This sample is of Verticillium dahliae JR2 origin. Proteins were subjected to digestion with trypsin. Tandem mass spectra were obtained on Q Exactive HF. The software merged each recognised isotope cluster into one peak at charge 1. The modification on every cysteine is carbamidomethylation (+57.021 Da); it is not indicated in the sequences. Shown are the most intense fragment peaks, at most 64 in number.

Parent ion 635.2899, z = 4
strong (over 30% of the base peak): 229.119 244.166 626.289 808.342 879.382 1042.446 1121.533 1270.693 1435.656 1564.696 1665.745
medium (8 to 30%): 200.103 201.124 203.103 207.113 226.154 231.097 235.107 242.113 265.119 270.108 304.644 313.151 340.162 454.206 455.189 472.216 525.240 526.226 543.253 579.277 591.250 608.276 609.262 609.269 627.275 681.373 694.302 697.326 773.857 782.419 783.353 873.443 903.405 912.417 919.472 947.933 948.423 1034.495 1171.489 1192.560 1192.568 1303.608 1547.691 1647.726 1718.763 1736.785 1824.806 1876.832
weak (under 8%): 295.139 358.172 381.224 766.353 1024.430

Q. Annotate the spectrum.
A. 244.17 y2 | 381.22 y3 | 681.37 y6 | 782.42 y7 | 919.47 y8 | 1034.50 y9 | 1121.53 y10 | 1192.57 y11 | 1435.66 y13 | 1564.70 y14 | 1665.75 y15 | 1736.79 y16 | 912.42 y17^2+ | 947.93 y18^2+ | 200.10 b2 | 358.17 b4 | 472.22 b5 | 543.25 b6 | 226.15 y2-H2O | 1303.61 y12-NH3 | 1647.73 y15-H2O | 1718.76 y16-H2O | 903.41 y17-H2O^2+ | 1876.83 y18-H2O | 270.11 b3-NH3 | 340.16 b4-H2O | 454.21 b5-H2O | 455.19 b5-NH3 | 525.24 b6-H2O | 526.23 b6-NH3 | 626.29 b7-H2O | 627.28 b7-NH3 | 697.33 b8-H2O | 203.10 int. TE-CO | 231.10 int. TE

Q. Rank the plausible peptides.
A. QASANATASATEDQASDHTAQTHPK
Assignment confidence: 99%
Could also be: none close

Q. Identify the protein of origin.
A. DUF1687 domain-containing protein (BJF96_g8773, A0A2J8F9H1), residues 31 to 55.

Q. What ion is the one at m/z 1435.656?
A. At m/z 1435.656 the ion is y13, which denotes the last 13 residues (DQASDHTAQTHPK), charge 1+.